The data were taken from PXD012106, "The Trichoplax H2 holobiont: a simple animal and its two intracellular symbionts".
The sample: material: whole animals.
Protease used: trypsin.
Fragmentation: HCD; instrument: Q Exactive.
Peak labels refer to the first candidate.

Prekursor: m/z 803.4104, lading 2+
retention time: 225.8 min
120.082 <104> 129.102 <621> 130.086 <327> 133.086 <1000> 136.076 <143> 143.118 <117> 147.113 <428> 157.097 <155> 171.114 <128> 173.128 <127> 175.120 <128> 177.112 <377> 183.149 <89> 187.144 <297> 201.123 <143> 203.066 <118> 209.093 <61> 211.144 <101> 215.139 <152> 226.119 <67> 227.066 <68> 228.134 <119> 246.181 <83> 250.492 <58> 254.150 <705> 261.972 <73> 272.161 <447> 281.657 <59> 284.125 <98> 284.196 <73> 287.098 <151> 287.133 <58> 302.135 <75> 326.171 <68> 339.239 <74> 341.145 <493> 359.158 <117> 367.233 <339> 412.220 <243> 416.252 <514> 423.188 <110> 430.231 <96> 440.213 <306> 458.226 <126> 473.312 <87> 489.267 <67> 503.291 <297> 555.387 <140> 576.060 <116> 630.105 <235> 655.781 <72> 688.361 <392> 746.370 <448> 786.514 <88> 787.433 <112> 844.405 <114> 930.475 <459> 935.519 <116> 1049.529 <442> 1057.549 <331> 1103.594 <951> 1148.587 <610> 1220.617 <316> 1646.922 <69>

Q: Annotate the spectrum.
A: {"147.113": "y1", "416.252": "y4", "688.361": "y7", "787.433": "y8", "1049.529": "y10", "1148.587": "y11", "157.097": "b2", "359.158": "b4", "458.226": "b5", "130.086": "y1-NH3", "201.123": "y2-NH3", "341.145": "b4-H2O", "440.213": "b5-H2O", "129.102": "a2", "430.231": "a5", "284.125": "internal VDS-H2O", "302.135": "internal VDS", "120.082": "imm. F"}

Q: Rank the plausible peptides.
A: GVDSVVDFVNASPTAK [near certain]

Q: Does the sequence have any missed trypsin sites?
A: There are none.

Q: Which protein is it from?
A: Enoyl reductase (ER) domain-containing protein (TRIADDRAFT_29716, B3S5X9, Trichoplax adhaerens), residues 231 to 246.

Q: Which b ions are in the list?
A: b2, b4 and b5.